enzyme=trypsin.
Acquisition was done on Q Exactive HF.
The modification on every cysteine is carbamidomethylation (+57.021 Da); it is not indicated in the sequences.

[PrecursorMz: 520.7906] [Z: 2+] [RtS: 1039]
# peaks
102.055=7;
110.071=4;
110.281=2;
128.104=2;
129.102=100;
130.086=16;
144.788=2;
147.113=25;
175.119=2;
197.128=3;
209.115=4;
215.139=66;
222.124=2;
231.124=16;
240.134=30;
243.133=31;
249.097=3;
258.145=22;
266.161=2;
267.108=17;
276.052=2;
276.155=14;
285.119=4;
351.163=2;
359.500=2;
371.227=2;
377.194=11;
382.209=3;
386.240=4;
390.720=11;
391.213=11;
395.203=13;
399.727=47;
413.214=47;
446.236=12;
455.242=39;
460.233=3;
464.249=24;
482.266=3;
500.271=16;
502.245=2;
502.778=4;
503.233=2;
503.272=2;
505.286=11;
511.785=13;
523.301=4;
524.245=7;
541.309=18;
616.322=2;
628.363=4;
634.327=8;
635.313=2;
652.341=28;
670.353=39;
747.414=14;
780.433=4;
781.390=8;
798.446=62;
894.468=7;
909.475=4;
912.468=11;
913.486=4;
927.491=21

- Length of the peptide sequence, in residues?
  8 residues in total.

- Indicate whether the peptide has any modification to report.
  No, none to report.

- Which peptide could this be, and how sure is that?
  LEKEKHEK
How sure: 0.99

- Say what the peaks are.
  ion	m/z
E immonium	102.06
H immonium	110.07
y1-H2O	129.10
y1-NH3	130.09
y1	147.11
a2	215.14
b2	243.13
internal HE-H2O	249.10
y2-H2O	258.15
internal KH	266.16
internal HE	267.11
y2	276.16
b3	371.23
internal KEK	386.24
y6-H2O++	390.72
y6-NH3++	391.21
y3-H2O	395.20
y6++	399.73
y3	413.21
y7-H2O++	455.24
y7++	464.25
b4	500.27
precursor-H2O++	511.79
y4-H2O	523.30
internal EKHE	524.25
y4	541.31
b5	628.36
y5-H2O	652.34
y5	670.35
b6-H2O	747.41
y6-H2O	780.43
y6	798.45
b7	894.47
y7-H2O	909.48
y7	927.49